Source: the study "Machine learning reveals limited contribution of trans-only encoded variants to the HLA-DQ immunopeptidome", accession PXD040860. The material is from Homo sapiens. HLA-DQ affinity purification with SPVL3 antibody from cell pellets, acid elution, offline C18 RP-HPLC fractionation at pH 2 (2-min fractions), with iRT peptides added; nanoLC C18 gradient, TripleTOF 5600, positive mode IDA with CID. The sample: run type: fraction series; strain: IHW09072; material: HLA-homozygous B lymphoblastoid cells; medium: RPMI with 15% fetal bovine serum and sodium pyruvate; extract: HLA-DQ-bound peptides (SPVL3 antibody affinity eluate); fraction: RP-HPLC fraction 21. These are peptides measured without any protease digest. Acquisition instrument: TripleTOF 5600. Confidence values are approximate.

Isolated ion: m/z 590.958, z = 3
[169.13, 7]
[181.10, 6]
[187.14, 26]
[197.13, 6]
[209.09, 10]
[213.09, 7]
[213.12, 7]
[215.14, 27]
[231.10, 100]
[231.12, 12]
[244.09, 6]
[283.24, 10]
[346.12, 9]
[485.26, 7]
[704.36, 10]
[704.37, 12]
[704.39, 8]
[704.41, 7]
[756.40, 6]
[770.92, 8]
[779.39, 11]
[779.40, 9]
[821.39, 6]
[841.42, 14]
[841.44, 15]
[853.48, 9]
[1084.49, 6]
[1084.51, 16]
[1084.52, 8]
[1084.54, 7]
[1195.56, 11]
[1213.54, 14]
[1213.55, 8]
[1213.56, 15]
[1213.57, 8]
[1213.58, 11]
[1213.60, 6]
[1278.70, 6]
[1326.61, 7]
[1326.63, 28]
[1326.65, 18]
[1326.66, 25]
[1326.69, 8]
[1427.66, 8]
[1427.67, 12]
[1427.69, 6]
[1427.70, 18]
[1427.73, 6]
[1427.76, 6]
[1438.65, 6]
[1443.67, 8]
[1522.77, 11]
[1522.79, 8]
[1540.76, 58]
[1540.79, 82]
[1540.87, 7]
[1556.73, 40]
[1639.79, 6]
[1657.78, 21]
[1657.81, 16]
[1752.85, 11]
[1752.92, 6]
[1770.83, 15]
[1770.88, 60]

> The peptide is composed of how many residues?
Its length is 15 residues.

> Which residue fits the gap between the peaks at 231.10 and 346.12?
Spacing 115.02 -> aspartate (D), residue mass 115.03.

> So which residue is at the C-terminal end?
D = aspartate.

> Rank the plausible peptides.
1. LTIENEHIRATFDPD (firm, 99%)

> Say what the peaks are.
231.10 is y2; 346.12 is y3; 821.39 is y7; 1443.67 is y12; 1556.73 is y13; 1657.78 is y14; 215.14 is b2; 1278.70 is b11; 1540.79 is b13; 213.09 is y2-H2O; 1639.79 is y14-H2O; 197.13 is b2-H2O; 704.37 is b12-H2O++; 1522.77 is b13-H2O; 187.14 is a2; 1770.88 is precursor

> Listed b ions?
b2, b11 and b13.

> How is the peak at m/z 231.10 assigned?
You are looking at y2 at m/z 231.10, which corresponds to the last 2 residues (PD), charge 1+.

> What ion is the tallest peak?
The m/z 231.10 peak is y2, meaning the last 2 residues (PD), charge 1+.

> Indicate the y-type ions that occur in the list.
y2, y3, y7, y12, y13 and y14.